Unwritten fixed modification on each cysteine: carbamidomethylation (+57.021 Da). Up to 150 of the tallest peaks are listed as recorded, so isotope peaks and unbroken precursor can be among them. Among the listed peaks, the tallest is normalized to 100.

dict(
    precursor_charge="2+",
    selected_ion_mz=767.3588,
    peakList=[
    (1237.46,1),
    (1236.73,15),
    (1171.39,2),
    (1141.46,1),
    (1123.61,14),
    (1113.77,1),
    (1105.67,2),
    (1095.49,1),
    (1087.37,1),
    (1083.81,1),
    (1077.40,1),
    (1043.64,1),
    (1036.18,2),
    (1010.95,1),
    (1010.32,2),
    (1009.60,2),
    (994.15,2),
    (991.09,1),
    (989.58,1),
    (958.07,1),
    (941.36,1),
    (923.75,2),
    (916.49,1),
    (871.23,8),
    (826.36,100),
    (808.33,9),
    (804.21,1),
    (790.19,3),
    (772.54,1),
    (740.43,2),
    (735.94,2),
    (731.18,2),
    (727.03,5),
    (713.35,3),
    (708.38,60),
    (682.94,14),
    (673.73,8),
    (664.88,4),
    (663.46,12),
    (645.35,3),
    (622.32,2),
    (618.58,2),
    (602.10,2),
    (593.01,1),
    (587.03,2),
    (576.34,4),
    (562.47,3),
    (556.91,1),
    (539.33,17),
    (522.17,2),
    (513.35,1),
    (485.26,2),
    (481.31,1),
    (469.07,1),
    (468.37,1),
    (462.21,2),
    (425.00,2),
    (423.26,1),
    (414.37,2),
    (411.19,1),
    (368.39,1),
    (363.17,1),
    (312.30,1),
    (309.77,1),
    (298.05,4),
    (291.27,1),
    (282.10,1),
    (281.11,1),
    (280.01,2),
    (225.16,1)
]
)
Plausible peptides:
- [Gln->pyro-Glu]-QEQLEASGM[Oxidation]VSDLK (tentative, 45%)
- other (tentative, 55%)
Neutral mass: 1532.703 Da
Peak assignments:
b8+	826.36
y6+	708.38
b8-H2O+	808.33

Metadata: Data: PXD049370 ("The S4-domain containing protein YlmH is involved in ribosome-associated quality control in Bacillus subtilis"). Derived from Bacillus subtilis subsp. subtilis str. 168. Sample details: strain: 168; material: cells; medium: LB; extract: anti-FLAG affinity pull-down, in-gel tryptic digest. The digestion used trypsin. Instrument used: Q Exactive Plus. Fragment tolerance: 0.5 m/z.